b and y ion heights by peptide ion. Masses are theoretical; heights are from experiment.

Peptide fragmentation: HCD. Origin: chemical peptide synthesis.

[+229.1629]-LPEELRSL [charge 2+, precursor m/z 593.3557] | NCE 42
mass:132.1019; height:10; ion:y_1
mass:219.1339; height:13; ion:y_2
mass:343.2543; height:100; ion:b_1
mass:375.2350; height:24; ion:y_3
mass:422.2322; height:2; ion:y_7^2
mass:440.3070; height:2; ion:b_2
mass:484.2923; height:16; ion:b_6^2
mass:488.3191; height:52; ion:y_4
mass:527.8083; height:3; ion:b_7^2
mass:569.3496; height:30; ion:b_3
mass:617.3617; height:17; ion:y_5
mass:698.3922; height:50; ion:b_4
mass:746.4043; height:5; ion:y_6
mass:811.4763; height:10; ion:b_5
mass:843.4570; height:66; ion:y_7

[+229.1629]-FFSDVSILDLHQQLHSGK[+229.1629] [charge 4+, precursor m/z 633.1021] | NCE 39
mass:329.1977; height:9; ion:y_4^2
mass:376.2757; height:9; ion:y_1
mass:377.2386; height:14; ion:b_1
mass:385.7397; height:1; ion:y_5^2
mass:388.5543; height:9; ion:y_8^3
mass:426.2490; height:3; ion:y_9^3
mass:433.2972; height:30; ion:y_2
mass:449.7690; height:1; ion:y_6^2
mass:464.5913; height:4; ion:y_10^3
mass:502.2860; height:5; ion:y_11^3
mass:513.7983; height:9; ion:y_7^2
mass:520.3292; height:67; ion:y_3
mass:524.3070; height:11; ion:b_2
mass:568.9913; height:1; ion:y_13^3
mass:582.3278; height:32; ion:y_8^2
mass:611.3391; height:9; ion:b_3
mass:638.8698; height:18; ion:y_9^2
mass:657.3881; height:43; ion:y_4
mass:696.3833; height:25; ion:y_10^2
mass:726.3660; height:100; ion:b_4
mass:752.9253; height:23; ion:y_11^2
mass:770.4722; height:17; ion:y_5
mass:809.4673; height:5; ion:y_12^2
mass:816.4352; height:5; ion:b_12^2
mass:825.4344; height:29; ion:b_5
mass:852.9833; height:7; ion:y_13^2
mass:880.4645; height:6; ion:b_13^2
mass:898.5308; height:12; ion:y_6
mass:912.4664; height:44; ion:b_6
mass:1025.5505; height:7; ion:b_7
mass:1026.5894; height:9; ion:y_7
mass:1138.6345; height:2; ion:b_8
mass:1163.6483; height:2; ion:y_8
mass:1253.6615; height:6; ion:b_9
mass:1366.7456; height:2; ion:b_10

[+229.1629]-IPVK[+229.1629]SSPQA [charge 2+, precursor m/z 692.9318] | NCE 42
mass:218.1135; height:5; ion:y_2
mass:315.1663; height:23; ion:y_3
mass:343.2543; height:100; ion:b_1
mass:402.1983; height:4; ion:y_4
mass:440.3070; height:5; ion:b_2
mass:448.8203; height:6; ion:b_4^2
mass:473.2820; height:2; ion:y_7^2
mass:492.3363; height:7; ion:b_5^2
mass:535.8524; height:12; ion:b_6^2
mass:539.3754; height:6; ion:b_3
mass:648.4080; height:4; ion:b_8^2
mass:846.4882; height:12; ion:y_6
mass:945.5566; height:3; ion:y_7
mass:983.6653; height:1; ion:b_5
mass:1042.6094; height:38; ion:y_8

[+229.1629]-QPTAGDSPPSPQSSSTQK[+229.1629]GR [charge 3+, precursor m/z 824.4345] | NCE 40
mass:175.1190; height:8; ion:y_1
mass:232.1404; height:5; ion:y_2
mass:358.2288; height:100; ion:b_1
mass:359.2321; height:10; ion:y_4^2
mass:409.7559; height:3; ion:y_5^2
mass:453.2719; height:3; ion:y_6^2
mass:455.2816; height:3; ion:b_2
mass:496.7880; height:2; ion:y_7^2
mass:540.3040; height:5; ion:y_8^2
mass:556.3292; height:17; ion:b_3
mass:589.3983; height:5; ion:y_3
mass:627.3663; height:15; ion:b_4
mass:652.8596; height:37; ion:y_10^2
mass:684.3878; height:8; ion:b_5
mass:696.3757; height:5; ion:y_11^2
mass:717.4569; height:3; ion:y_4
mass:744.9020; height:16; ion:y_12^2
mass:793.4284; height:50; ion:y_13^2
mass:799.4147; height:55; ion:b_6
mass:818.5046; height:4; ion:y_5
mass:836.9444; height:27; ion:y_14^2
mass:886.4468; height:55; ion:b_7
mass:905.5366; height:8; ion:y_6
mass:922.9686; height:3; ion:y_16^2
mass:958.4872; height:2; ion:y_17^2
mass:992.5686; height:10; ion:y_7
mass:1009.0110; height:2; ion:y_18^2
mass:1057.5374; height:18; ion:y_19^2
mass:1079.6007; height:17; ion:y_8
mass:1167.5844; height:7; ion:b_10
mass:1207.6592; height:8; ion:y_9
mass:1304.7120; height:38; ion:y_10
mass:1391.7440; height:12; ion:y_11
mass:1488.7968; height:24; ion:y_12
mass:1585.8496; height:8; ion:y_13
mass:1672.8816; height:3; ion:y_14

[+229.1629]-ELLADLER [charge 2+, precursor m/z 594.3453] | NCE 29
mass:175.1190; height:38; ion:y_1
mass:304.1616; height:3; ion:y_2
mass:359.2128; height:13; ion:b_1
mass:417.2456; height:93; ion:y_3
mass:472.2969; height:9; ion:b_2
mass:532.2725; height:2; ion:y_4
mass:603.3097; height:5; ion:y_5
mass:656.4180; height:11; ion:b_4
mass:716.3937; height:6; ion:y_6
mass:771.4450; height:100; ion:b_5
mass:829.4778; height:15; ion:y_7
mass:884.5291; height:15; ion:b_6
mass:1013.5717; height:29; ion:b_7

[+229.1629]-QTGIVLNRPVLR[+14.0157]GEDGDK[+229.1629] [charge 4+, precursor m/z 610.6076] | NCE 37
mass:246.1550; height:2; ion:y_2^2
mass:332.1792; height:1; ion:y_4^2
mass:358.2288; height:13; ion:b_1
mass:376.2757; height:44; ion:y_1
mass:425.2112; height:2; ion:y_6^2
mass:443.5839; height:3; ion:y_10^3
mass:459.2765; height:4; ion:b_2
mass:491.3027; height:6; ion:y_2
mass:495.6176; height:4; ion:y_11^3
mass:516.2979; height:22; ion:b_3
mass:531.0050; height:9; ion:b_12^3
mass:533.6319; height:3; ion:y_12^3
mass:548.3242; height:69; ion:y_3
mass:550.0121; height:2; ion:b_13^3
mass:556.3429; height:30; ion:b_8^2
mass:566.8116; height:3; ion:y_8^2
mass:571.3266; height:2; ion:y_13^3
mass:593.0264; height:9; ion:b_14^3
mass:604.3494; height:2; ion:y_14^3
mass:616.3458; height:4; ion:y_9^2
mass:629.3820; height:48; ion:b_4
mass:631.3687; height:100; ion:b_15^3
mass:650.3759; height:3; ion:b_16^3
mass:654.4035; height:10; ion:b_10^2
mass:661.0513; height:4; ion:y_16^3
mass:663.3511; height:18; ion:y_4
mass:664.8722; height:75; ion:y_10^2
mass:688.7181; height:32; ion:b_17^3
mass:694.7338; height:42; ion:y_17^3
mass:710.9455; height:12; ion:b_11^2
mass:728.4504; height:31; ion:b_5
mass:841.5345; height:7; ion:b_6
mass:849.4152; height:10; ion:y_6

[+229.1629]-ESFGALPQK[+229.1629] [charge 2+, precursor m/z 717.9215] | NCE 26
mass:359.2128; height:36; ion:b_1
mass:376.2757; height:20; ion:y_1
mass:446.2448; height:15; ion:b_2
mass:504.3343; height:4; ion:y_2
mass:593.3132; height:13; ion:b_3
mass:601.3871; height:100; ion:y_3
mass:650.3347; height:10; ion:b_4
mass:714.4711; height:13; ion:y_4
mass:721.3718; height:34; ion:b_5
mass:785.5082; height:4; ion:y_5
mass:834.4559; height:50; ion:b_6
mass:842.5297; height:12; ion:y_6
mass:989.5981; height:4; ion:y_7
mass:1076.6301; height:6; ion:y_8

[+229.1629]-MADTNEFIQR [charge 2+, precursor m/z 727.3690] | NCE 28
mass:175.1190; height:45; ion:y_1
mass:303.1775; height:9; ion:y_2
mass:361.2107; height:34; ion:b_1
mass:416.2616; height:7; ion:y_3
mass:432.2478; height:18; ion:b_2
mass:547.2748; height:100; ion:b_3
mass:563.3300; height:33; ion:y_4
mass:648.3224; height:5; ion:b_4
mass:762.3654; height:10; ion:b_5
mass:806.4155; height:5; ion:y_6
mass:891.4080; height:49; ion:b_6
mass:907.4632; height:86; ion:y_7
mass:1022.4902; height:12; ion:y_8
mass:1038.4763; height:29; ion:b_7
mass:1093.5272; height:33; ion:y_9
mass:1151.5604; height:23; ion:b_8

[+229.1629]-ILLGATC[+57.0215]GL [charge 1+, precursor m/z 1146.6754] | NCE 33
mass:343.2543; height:75; ion:b_1
mass:349.1540; height:10; ion:y_3
mass:450.2017; height:5; ion:y_4
mass:456.3383; height:100; ion:b_2
mass:569.4224; height:74; ion:b_3
mass:578.2603; height:3; ion:y_6
mass:626.4438; height:57; ion:b_4
mass:691.3444; height:4; ion:y_7
mass:697.4810; height:51; ion:b_5
mass:798.5287; height:26; ion:b_6
mass:804.4284; height:5; ion:y_8
mass:958.5593; height:10; ion:b_7
mass:1015.5807; height:7; ion:b_8